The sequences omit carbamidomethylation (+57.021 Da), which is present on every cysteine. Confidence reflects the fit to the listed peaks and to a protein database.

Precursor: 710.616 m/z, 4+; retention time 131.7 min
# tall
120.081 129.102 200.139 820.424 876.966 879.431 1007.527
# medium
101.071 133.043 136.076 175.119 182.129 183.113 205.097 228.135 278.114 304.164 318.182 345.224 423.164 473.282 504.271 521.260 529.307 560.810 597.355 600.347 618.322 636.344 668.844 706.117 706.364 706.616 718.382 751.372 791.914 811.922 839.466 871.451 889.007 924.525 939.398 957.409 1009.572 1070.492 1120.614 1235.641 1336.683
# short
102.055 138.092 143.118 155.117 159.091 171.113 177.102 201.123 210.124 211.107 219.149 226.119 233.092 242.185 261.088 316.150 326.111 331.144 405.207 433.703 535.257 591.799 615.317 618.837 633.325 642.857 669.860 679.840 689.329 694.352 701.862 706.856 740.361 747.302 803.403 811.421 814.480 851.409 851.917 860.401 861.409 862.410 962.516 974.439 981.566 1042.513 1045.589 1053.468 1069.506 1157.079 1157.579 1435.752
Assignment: QVGNKTECGLLGFVTDLKQDYQAVR
Match probability: 99%
Formula: C123H199N35O40S | Explained intensity: 70% | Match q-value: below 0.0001 | Protein match: Plasma membrane calcium-transporting ATPase 4 (Atp2b4, Q6Q477)
Fragment ions:
101.071 a1
102.055 imm. E
120.081 imm. F
133.043 imm. C(cam)
136.076 imm. Y
143.118 int. GL-CO
171.113 int. GL
175.119 y1
177.102 int. GF-CO
183.113 int. VT-H2O
200.139 a2
201.123 int. VT
205.097 int. GF
210.124 b2-H2O
211.107 b2-NH3
228.135 b2
242.185 int. LK
304.164 int. GFV
316.150 int. VTD
318.182 int. LGF
331.144 int. CGL
345.224 y3
473.282 y4
504.271 y8^2
535.257 b10-H2O^2
560.810 y9^2
591.799 b11-H2O^2
618.322 y10^2
636.344 y5
668.844 y11^2
706.117 precursor-H2O^4
706.364 precursor-NH3^4
706.616 precursor-NH3^4+i
718.382 y12^2
740.361 b7-NH3
751.372 y6
791.914 y13^2
811.421 y14-H2O^2
811.922 y14-H2O^2+i
820.424 y14^2
851.409 b16-H2O^2
851.917 b16-H2O^2+i
862.410 y7-NH3
876.966 y15^2
879.431 y7
957.409 b9-NH3
974.439 b9
1007.527 y8
1069.506 b10-H2O
1070.492 b10-NH3
1120.614 y9
1157.079 y20^2
1157.579 y20^2+i
1235.641 y10
1336.683 y11
1435.752 y12

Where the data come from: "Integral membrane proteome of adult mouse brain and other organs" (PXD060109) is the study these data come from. The sample was obtained from Mus musculus. Proteins were cut into peptides with trypsin.